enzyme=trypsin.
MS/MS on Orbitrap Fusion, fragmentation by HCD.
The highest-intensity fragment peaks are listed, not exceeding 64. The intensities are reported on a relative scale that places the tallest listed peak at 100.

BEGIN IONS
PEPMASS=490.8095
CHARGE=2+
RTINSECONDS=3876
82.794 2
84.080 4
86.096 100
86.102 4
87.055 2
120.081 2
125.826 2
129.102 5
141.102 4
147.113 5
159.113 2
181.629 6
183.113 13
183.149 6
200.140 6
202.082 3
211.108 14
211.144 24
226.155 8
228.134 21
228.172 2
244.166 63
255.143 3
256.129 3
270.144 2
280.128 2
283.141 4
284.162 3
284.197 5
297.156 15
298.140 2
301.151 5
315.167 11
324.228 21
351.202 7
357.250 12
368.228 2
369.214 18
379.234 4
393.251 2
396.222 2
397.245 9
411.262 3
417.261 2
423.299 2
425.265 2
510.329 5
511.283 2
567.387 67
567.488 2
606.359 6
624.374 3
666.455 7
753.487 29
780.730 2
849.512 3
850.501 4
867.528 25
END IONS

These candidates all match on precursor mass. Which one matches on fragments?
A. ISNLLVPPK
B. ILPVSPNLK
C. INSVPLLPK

Option: C; peptide: INSVPLLPK.

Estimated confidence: 0.99
Labelled peaks: 86.10 immonium L/I | 567.39 y5 | 244.17 y2 | 753.49 y7 | 867.53 y8 | 211.14 int. PL | 228.13 b2 | 324.23 int. PLL | 297.16 b3-H2O | 211.11 b2-NH3 | 357.25 y3 | 315.17 b3 | 397.25 int. SVPL | 226.16 y2-H2O | 666.46 y6 | 183.15 int. PL-CO | 606.36 b6-H2O | 200.14 a2 | 147.11 y1 | 129.10 y1-H2O | 301.15 int. NSV | 284.20 y5^2 | 283.14 int. NSV-H2O | 84.08 immonium K-NH3 | 850.50 y8-NH3 | 849.51 y8-H2O | 284.16 int. SVP | 202.08 int. NS | 624.37 b6 | 298.14 b3-NH3 | 423.30 int. VPLL | 396.22 b4-H2O | 425.27 y8-H2O^2 | 87.06 immonium N | 511.28 b5